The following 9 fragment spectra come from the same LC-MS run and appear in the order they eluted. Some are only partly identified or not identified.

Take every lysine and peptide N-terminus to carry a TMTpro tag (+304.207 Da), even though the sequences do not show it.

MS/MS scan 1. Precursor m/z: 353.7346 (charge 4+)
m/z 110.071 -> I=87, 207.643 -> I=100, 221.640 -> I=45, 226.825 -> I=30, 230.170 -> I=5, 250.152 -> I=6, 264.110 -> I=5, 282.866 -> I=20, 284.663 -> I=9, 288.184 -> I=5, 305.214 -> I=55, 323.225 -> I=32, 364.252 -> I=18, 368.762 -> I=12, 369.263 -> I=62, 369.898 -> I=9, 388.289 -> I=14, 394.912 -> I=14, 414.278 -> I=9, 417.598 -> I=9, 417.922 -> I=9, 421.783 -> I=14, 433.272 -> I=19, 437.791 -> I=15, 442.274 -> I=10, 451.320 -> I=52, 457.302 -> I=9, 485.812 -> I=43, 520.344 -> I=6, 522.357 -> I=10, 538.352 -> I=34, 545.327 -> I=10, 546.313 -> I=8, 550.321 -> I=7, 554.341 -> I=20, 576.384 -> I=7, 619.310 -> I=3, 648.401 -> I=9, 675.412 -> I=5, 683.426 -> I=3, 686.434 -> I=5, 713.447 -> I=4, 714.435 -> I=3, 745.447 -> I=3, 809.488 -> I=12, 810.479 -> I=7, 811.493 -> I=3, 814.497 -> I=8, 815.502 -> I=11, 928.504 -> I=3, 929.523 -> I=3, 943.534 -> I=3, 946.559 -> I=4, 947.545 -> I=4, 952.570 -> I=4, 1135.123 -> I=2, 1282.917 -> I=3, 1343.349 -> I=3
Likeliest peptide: unknown

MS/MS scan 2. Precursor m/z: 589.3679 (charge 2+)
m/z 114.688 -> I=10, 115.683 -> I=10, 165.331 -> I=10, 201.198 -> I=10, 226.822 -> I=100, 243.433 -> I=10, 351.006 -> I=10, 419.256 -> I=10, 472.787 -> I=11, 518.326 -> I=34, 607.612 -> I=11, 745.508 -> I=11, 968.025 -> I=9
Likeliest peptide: not identified

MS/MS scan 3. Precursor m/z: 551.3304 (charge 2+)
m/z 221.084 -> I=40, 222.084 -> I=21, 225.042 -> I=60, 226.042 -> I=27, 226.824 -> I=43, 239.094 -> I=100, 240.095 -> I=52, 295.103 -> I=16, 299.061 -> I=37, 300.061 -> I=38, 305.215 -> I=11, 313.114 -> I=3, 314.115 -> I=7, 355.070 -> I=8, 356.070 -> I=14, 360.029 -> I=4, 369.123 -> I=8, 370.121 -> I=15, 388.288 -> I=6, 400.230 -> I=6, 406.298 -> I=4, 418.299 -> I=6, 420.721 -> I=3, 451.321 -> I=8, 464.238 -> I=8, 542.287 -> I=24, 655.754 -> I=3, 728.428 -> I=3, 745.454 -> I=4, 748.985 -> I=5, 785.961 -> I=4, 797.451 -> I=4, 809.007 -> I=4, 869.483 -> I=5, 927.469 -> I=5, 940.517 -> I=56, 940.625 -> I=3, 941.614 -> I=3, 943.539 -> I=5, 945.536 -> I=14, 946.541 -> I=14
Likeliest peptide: no confident match

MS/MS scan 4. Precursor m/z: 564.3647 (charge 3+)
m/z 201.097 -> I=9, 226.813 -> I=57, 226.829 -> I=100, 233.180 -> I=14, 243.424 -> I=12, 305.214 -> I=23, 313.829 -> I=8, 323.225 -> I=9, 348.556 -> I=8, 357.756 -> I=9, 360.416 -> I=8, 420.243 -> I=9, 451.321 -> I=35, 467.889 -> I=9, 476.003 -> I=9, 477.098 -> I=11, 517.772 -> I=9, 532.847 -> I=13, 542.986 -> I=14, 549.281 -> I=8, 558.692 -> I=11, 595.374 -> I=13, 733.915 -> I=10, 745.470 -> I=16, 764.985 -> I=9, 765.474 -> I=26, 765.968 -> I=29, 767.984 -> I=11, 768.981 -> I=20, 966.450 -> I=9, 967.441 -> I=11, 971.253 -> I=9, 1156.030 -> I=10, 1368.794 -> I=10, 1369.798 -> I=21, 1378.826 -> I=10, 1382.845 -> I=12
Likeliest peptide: not identified

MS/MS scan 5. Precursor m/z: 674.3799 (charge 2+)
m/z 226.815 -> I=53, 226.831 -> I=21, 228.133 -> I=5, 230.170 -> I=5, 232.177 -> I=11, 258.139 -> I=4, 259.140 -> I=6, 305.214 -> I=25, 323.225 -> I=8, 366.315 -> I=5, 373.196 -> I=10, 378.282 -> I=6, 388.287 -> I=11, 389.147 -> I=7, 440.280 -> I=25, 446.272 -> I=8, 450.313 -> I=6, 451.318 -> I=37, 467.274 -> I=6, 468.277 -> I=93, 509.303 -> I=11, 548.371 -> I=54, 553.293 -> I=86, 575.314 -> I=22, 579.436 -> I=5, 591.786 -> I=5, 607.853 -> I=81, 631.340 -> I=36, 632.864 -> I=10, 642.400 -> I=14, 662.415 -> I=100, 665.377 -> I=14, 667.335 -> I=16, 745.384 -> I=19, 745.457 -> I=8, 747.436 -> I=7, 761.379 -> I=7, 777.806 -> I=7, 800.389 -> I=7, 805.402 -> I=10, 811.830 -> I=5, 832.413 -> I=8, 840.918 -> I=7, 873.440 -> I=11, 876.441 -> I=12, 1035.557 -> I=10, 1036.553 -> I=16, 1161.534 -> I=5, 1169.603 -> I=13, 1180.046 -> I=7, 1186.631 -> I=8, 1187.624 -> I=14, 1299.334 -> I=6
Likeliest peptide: no confident match
Several fragments fit a peptide of similar m/z: YYNQAAADDDKAADEAVTR/4 at m/z 674.59, with y4 446.272, y5 575.314, b2 631.340, b3 745.384, y7 761.379, y8 832.413, b4 873.440

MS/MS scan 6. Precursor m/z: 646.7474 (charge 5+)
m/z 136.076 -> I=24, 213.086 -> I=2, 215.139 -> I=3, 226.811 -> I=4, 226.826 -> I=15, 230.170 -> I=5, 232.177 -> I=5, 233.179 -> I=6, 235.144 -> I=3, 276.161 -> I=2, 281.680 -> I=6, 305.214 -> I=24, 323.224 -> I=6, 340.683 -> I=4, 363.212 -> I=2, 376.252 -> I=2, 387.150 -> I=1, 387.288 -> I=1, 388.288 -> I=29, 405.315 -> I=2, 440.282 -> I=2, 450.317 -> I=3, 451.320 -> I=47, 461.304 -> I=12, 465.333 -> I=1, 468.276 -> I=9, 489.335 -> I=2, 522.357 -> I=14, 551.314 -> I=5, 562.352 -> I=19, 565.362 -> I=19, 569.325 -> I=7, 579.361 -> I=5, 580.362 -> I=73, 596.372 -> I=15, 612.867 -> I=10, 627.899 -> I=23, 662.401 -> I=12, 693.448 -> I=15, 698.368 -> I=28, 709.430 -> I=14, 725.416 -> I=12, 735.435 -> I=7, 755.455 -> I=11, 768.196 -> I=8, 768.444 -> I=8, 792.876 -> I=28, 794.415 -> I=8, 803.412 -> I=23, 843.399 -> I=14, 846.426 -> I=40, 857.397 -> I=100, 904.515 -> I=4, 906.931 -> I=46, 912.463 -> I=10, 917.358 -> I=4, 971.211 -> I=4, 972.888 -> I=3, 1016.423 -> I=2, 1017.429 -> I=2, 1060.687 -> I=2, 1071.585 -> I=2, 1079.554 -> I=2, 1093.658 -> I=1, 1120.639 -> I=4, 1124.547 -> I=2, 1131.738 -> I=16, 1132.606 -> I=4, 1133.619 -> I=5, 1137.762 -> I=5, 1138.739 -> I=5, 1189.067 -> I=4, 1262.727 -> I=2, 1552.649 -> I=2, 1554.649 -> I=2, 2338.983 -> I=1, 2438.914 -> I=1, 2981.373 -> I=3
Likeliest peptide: YTEVDGNRDTEEVYKEIEK, firm
Intensity explained: 65%; Residues whose order the peaks leave open: V4-D5, G6-E11
Peaks accounted for:
y1 451.320
y2 580.362
y3 693.448
y5^2 627.899
y6^2 709.430
b1 468.276
b2 569.325
b3 698.368
b5 912.463
b11^2 792.876
b12^2 857.397
b13^2 906.931
b15^3 803.412
b16^3 846.426
y2-H2O 562.352
y2-H2O^2 281.680
b2-H2O 551.314
a1 440.282
YK internal 596.372
YKE internal 725.416
Y immonium 136.076
tag ion 305.214

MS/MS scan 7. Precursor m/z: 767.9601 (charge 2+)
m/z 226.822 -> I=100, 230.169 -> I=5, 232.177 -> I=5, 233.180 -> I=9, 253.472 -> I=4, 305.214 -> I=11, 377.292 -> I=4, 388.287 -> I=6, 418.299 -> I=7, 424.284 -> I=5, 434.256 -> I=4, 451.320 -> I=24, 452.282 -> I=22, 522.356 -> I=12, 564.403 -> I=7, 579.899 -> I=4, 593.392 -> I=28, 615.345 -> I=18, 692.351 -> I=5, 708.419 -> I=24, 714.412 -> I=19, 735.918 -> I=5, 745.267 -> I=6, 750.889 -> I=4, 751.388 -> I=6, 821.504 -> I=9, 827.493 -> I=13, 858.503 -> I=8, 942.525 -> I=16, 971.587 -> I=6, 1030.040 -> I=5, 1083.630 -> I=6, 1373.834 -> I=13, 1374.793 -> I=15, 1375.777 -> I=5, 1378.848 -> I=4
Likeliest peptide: FVYAADLK, tentative
Peaks accounted for:
y1 451.320
y2 564.403
y5 821.504
y7 1083.630
b1 452.282
b3 714.412
a1 424.284
tag ion 305.214

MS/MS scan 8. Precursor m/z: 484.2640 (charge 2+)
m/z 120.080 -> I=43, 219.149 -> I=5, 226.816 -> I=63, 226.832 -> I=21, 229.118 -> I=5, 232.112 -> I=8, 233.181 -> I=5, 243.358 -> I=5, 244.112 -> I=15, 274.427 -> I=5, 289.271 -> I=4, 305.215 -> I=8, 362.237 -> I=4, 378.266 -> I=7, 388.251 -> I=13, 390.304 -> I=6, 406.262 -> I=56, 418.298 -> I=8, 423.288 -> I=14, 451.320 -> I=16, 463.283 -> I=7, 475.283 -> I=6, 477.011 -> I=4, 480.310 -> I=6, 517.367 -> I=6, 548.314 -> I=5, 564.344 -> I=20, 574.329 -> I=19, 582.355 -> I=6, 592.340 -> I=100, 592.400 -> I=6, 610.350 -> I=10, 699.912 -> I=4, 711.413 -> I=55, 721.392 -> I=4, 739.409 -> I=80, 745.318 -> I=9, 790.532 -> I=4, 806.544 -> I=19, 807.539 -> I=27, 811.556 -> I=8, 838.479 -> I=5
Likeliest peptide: not identified

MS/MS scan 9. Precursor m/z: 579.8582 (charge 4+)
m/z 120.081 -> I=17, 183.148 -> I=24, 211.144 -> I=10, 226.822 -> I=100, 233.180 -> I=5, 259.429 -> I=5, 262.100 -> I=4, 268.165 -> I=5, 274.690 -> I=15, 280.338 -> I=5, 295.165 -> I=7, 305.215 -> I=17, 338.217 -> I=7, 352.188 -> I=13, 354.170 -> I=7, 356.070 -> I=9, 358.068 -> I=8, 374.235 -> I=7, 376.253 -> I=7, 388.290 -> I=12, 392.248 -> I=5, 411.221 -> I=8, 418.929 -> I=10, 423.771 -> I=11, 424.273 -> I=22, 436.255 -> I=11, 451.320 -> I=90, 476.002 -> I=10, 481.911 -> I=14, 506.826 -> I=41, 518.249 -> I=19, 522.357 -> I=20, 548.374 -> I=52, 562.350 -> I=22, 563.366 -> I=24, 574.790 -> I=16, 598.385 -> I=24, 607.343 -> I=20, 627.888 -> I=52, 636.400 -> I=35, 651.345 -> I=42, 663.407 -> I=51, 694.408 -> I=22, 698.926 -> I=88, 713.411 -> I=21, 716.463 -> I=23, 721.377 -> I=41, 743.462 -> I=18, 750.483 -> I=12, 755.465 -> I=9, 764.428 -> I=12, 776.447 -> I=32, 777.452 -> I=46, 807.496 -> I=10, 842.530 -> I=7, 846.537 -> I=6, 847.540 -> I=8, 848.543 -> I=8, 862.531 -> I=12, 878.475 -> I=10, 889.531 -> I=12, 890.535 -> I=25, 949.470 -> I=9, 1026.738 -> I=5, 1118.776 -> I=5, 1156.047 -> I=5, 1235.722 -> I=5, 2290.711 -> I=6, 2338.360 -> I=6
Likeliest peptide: KFQIEAAILDQK, firm
Intensity explained: 33%; Residues whose order the peaks leave open: K1-Q3, D10-Q11
Peaks accounted for:
y1 451.320
y3 694.408
y4 807.496
b3^2 506.826
b4^2 563.366
b5^2 627.888
b6^2 663.407
b7^2 698.926
b8^2 755.465
y2-NH3 562.350
F immonium 120.081
tag ion 305.215
Likely also present: MTNINFDFK/3 at m/z 579.99, with y2 598.385, b3 651.345, y3 713.411, b4 764.428, b5 878.475

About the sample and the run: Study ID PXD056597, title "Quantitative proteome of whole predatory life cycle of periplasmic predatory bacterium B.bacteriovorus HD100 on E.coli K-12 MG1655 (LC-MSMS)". The specimen is from Bdellovibrio bacteriovorus HD100. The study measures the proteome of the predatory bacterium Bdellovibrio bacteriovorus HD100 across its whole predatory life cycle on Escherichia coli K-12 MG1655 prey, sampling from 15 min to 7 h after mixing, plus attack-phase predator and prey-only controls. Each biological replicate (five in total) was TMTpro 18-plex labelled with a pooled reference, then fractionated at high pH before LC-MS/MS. Recorded for this sample: strain: HD100 and K-12 MG1655; material: cell pellet; genotype: wild type; medium: Ca/HEPES buffer. Enzymatic digestion was performed using trypsin. Acquired on Orbitrap Fusion Lumos.